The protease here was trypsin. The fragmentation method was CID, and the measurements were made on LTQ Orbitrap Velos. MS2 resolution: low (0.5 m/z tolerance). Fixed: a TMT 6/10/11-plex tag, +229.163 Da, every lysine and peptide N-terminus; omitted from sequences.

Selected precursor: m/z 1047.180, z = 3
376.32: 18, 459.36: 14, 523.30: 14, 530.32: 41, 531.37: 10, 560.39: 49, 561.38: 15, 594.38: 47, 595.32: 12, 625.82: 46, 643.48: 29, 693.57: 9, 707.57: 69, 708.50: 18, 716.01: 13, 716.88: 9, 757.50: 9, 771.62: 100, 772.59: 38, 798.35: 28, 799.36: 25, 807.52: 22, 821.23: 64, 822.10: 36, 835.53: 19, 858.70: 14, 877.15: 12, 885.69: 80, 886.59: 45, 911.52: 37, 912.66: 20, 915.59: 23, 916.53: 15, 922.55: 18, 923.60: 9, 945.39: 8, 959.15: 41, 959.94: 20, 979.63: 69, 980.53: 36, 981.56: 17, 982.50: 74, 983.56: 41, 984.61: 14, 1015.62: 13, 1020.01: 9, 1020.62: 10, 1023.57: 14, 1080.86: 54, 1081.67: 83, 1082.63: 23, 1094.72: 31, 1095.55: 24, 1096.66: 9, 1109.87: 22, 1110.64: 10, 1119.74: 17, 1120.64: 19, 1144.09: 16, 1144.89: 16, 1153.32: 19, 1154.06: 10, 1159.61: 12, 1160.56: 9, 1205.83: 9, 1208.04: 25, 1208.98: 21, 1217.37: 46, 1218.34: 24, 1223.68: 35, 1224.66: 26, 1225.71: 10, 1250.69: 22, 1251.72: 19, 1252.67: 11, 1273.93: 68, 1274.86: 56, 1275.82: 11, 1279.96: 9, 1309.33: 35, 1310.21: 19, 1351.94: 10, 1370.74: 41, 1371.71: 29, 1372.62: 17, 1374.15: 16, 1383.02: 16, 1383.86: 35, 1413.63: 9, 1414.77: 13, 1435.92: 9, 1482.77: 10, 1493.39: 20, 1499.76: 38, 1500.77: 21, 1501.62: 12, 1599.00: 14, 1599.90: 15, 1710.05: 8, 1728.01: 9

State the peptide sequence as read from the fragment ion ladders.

Since the precursor at m/z 1047.180 has charge 3+, its neutral mass is 3138.518 Da.

The y series is read from the C-terminus and starts from water plus a proton (19.018):
y1 376.32: +357.30 = K(+229.16)
y2 523.30: +146.98 = a gap consistent with F, or M(+15.99)
y3 594.38: +71.08 = A
y5 835.53: +241.15 = a gap that could be L/I + Q
y6 922.55: +87.02 = S
y7 979.63: +57.08 = G
y8 1094.72: +115.09 = D
y9 1223.68: +128.96 = E
y10 1370.74: +147.06 = F
y11 1499.76: +129.02 = E
MH+ minus the last y ion: 1639.77 = a gap of unknown composition

Beginning at a proton (1.007), read the b ions from the N-terminus:
b 798.35: +797.34 = a gap of unknown composition
b 911.52: +113.17 = L/I
b 982.50: +70.98 = A
b 1119.74: +137.24 = H
b 1250.69: +130.95 = M
b 1413.63: +162.94 = Y

The complement of y 1499.76 lies 227.14 from b 1413.63: a gap that could be A + R, or L/I + N, or Q + V

Partial sequence: [797.34]LAHMY[227.14]EFEDGS[241.15]A[146.98]K. L stands for leucine or isoleucine, which have the same mass.

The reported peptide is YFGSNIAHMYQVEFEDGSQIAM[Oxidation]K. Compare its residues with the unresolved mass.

- [TMT6plex]-YFGSN: calculated 797.391, observed 797.34
- QV: calculated 227.127, observed 227.14
- QI: calculated 241.143, observed 241.15
- M[Oxidation]: calculated 147.035, observed 146.98
Calculated mass 3138.520 Da; observed 3138.518 Da.

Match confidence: 99%
Peaks accounted for:
* 376.32 = y1
* 523.30 = y2
* 560.39 = b8++
* 594.38 = y3
* 595.32 = y3 M+1
* 625.82 = b9++
* 707.57 = y4 or b10++
* 771.62 = b11++
* 798.35 = b5
* 821.23 = b12++
* 835.53 = y5
* 885.69 = b13++
* 911.52 = b6
* 912.66 = b6 M+1
* 922.55 = y6
* 923.60 = y6 M+1
* 945.39 = y14++
* 959.15 = b14++
* 979.63 = y7
* 980.53 = y7 M+1
* 982.50 = b7
* 983.56 = b7 M+1
* 1023.57 = b15++
* 1080.86 = b16++
* 1094.72 = y8
* 1095.55 = y8 M+1
* 1109.87 = b17++
* 1119.74 = b8
* 1144.09 = b18-H2O++
* 1153.32 = b18++
* 1208.04 = b19-H2O++
* 1217.37 = b19++
* 1223.68 = y9
* 1224.66 = y9 M+1
* 1250.69 = b9
* 1251.72 = b9 M+1
* 1273.93 = b20++
* 1309.33 = b21++
* 1370.74 = y10
* 1371.71 = y10 M+1
* 1383.02 = b22++
* 1413.63 = b10
* 1482.77 = y11-NH3
* 1499.76 = y11
* 1500.77 = y11 M+1